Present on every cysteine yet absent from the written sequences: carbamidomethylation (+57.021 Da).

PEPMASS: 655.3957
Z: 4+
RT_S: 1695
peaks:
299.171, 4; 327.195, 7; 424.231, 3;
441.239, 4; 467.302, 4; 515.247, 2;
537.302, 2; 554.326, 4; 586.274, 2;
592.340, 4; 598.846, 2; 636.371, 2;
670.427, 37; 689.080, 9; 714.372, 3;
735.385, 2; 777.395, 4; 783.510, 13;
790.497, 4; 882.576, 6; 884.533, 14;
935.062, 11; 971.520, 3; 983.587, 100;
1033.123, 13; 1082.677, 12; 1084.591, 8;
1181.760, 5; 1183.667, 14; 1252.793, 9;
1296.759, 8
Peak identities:
670.427,y6
783.510,y7 +L
882.576,y8 +V
1082.677,y10 +SL
1181.760,y11 +V
1252.793,y12 +A
790.497,y16(2+)
884.533,y18(2+) +ST
935.062,y19(2+) +T
983.587,y20(2+) +P
1033.123,y21(2+) +V
689.080,y21(3+)
441.239,b5
554.326,b6 +I
537.302,b6-NH3
636.371,b7-NH3
299.171,int(ALN)
515.247,int(PTSTGA)
Proposed peptides:
1. AAALNIVPTSTGAAKAVSLVLPQLKGK | fairly confident
Mods: none | Elemental formula: C118H208N32O34 | Theoretical neutral mass: 2617.5531 Da

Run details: Origin (species): Arabidopsis thaliana. Recorded for this sample: material: rosette leaf, StrepTactin affinity eluate. Digestion enzyme: trypsin. Measured on Q Exactive.